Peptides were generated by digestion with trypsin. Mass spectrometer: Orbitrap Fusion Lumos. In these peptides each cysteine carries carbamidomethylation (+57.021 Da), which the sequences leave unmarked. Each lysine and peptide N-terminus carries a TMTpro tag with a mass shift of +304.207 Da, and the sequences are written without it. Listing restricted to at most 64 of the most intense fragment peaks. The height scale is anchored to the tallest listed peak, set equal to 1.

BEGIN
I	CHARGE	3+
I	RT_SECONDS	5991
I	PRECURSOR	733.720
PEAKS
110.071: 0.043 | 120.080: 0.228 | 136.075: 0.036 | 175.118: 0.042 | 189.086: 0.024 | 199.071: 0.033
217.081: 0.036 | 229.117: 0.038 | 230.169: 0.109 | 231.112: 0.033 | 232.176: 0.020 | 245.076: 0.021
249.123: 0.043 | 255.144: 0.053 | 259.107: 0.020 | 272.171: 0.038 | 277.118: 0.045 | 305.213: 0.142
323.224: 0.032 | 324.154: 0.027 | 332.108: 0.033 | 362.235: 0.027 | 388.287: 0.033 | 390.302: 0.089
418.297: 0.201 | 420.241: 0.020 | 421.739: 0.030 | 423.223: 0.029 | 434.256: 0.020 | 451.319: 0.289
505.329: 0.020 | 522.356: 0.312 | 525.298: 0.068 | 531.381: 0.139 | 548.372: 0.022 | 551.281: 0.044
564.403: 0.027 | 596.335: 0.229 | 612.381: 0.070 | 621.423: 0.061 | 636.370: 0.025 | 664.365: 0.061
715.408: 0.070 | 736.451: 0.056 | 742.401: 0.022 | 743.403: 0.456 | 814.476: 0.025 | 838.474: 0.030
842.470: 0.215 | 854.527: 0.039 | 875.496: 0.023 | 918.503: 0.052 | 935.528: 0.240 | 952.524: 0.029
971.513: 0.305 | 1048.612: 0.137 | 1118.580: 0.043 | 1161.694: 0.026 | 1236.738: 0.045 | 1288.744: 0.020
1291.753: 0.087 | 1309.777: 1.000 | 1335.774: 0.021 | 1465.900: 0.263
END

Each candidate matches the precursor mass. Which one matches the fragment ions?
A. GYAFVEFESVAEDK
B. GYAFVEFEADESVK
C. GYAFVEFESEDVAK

Answer: C, GYAFVEFESEDVAK. Matched b and y ions: 9 for A, 9 for B and 12 for C.

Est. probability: 99%
Marked peaks:
| m/z | ion |
|---|---|
| 120.08 | F immonium |
| 136.08 | Y immonium |
| 305.21 | intact tag |
| 332.11 | SED internal |
| 362.24 | b1 |
| 451.32 | y1 |
| 505.33 | y2-NH3 |
| 522.36 | y2 |
| 525.30 | b2 |
| 596.34 | b3 |
| 621.42 | y3 |
| 715.41 | a4 |
| 736.45 | y4 |
| 743.40 | b4 |
| 814.48 | a5 |
| 842.47 | b5 |
| 952.52 | y6 |
| 971.51 | b6 |
| 1118.58 | b7 |